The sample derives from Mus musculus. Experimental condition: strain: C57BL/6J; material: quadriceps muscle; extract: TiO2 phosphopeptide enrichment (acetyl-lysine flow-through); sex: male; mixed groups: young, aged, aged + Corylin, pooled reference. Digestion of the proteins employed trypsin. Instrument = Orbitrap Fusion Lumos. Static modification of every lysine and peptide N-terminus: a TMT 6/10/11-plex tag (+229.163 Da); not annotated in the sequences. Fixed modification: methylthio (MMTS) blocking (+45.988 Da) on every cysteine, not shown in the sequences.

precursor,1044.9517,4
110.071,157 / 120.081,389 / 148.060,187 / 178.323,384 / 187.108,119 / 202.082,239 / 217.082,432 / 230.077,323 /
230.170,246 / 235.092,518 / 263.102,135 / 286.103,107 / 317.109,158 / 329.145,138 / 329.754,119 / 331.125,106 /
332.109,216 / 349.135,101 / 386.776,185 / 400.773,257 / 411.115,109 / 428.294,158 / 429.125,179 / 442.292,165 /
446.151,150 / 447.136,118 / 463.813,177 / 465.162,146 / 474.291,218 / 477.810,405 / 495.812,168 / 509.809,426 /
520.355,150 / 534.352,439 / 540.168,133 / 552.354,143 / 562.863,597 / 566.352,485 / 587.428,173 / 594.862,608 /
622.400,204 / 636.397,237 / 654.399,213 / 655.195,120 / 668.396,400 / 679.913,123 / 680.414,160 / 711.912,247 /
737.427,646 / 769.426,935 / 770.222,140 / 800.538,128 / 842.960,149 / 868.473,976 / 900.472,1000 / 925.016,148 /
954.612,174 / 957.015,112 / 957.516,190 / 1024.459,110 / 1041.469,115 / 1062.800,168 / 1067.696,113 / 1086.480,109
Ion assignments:
900.472 b12++
769.426 b10++
594.862 b7++
235.092 y2
566.352 b6++
217.082 y2-H2O
509.809 b5++
668.396 b8++
120.081 imm. F
230.077 int(ND)
400.773 b3++
711.912 b9++
230.170 tag ion
202.082 int(NS)
474.291 b4++
332.109 y3-NH3
957.516 b13++ 13C
148.060 y1
954.612 b5-CH4SO
587.428 b1
317.109 int(DNS)
110.071 imm. H
446.151 y4-H2O
842.960 b11++
465.162 int(SDFD)
329.145 int(NDV)
263.102 int(DF)
800.538 b3
447.136 y4-NH3
1067.696 b6-CH4SO
957.015 b13++
331.125 y3-H2O
349.135 y3
Best hit: KVNM(ox)ALGFSDFDLSEGDDDDHDGDDAENDVDNSE, probable, 90%
Formula: C165[13C]8H256N42[15N]2O74S; Theoretical neutral mass: 4175.7551 Da; Precursor mass error: +5.4 ppm; Explained intensity: 57%; Bonds covered: 15 of 33; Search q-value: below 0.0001; Source protein: Isoform ZAKbeta of Mitogen-activated protein kinase kinase kinase 20 (Map3k20, Q9ESL4-2); Residues whose order the peaks leave open: V2-N3, S14-D31